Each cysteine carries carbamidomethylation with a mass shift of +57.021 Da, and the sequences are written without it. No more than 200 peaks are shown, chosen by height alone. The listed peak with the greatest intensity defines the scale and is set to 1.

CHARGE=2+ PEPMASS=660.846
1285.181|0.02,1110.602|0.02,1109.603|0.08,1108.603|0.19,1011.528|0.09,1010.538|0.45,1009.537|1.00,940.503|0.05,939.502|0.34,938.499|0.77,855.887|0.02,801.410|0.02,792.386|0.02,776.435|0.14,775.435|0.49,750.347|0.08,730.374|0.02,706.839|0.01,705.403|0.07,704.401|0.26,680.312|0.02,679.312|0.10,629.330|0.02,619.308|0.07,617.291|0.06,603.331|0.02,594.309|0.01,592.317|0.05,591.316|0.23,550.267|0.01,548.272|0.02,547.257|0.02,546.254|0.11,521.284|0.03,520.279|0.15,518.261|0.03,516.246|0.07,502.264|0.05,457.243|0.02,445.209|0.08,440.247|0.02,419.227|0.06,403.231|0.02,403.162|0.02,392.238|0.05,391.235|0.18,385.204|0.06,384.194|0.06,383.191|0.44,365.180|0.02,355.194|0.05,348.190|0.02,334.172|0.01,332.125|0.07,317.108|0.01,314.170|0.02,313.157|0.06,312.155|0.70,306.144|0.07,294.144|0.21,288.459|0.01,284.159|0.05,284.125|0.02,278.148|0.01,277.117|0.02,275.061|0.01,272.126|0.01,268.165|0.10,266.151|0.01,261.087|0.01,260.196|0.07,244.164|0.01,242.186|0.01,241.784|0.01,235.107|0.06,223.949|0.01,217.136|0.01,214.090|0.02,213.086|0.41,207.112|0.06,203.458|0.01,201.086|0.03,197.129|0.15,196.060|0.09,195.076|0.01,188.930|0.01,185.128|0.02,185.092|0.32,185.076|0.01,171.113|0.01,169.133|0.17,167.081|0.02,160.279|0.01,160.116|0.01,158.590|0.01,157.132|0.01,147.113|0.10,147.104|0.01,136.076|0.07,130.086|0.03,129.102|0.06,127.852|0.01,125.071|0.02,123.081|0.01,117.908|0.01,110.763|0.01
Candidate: DPVAYALAEMLK
P(correct): 99%
Modified residues: none; Chemical formula: C60H97N13O18S; Calculated mass: 1319.6795 Da; Matched intensity: 89%; Protein: Tropomodulin-1 (TMOD1, P28289); Location: 238-249; Order taken from the database: none
Marked peaks:
129.102 y1-H2O+
130.086 y1-NH3+
136.076 imm. Y
147.113 y1+
157.132 internal-AL-CO
169.133 internal-PV-CO
171.113 internal-VA
185.092 a2+
185.128 internal-AL
195.076 b2-H2O+
197.129 internal-PV
201.086 internal-AE
207.112 internal-AY-CO
213.086 b2+
214.090 b2+ iso1
235.107 internal-AY
242.186 y2-H2O+
260.196 y2+
261.087 internal-EM
268.165 internal-PVA
284.159 a3+
294.144 b3-H2O+
306.144 internal-AYA
312.155 b3+
313.157 b3+ iso1
314.170 internal-LAE
332.125 internal-AEM
348.190 internal-YAL
355.194 a4+
365.180 b4-H2O+
383.191 b4+
384.194 b4+ iso1
385.204 internal-ALAE
391.235 y3+
392.238 y3+ iso1
419.227 internal-AYAL
445.209 internal-LAEM
502.264 y4-H2O+
518.261 a5+
520.279 y4+
521.284 y4+ iso1
546.254 b5+
547.257 b5+ iso1
591.316 y5+
592.317 y5+ iso1
603.331 y11++
617.291 b6+
704.401 y6+
705.403 y6+ iso1
730.374 b7+
775.435 y7+
776.435 y7+ iso1
801.410 b8+
938.499 y8+
939.502 y8+ iso1
940.503 y8+ iso2
1009.537 y9+
1010.538 y9+ iso1
1108.603 y10+
1109.603 y10+ iso1
1110.602 y10+ iso2

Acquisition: organism=Homo sapiens. Ion dissociation was performed by HCD.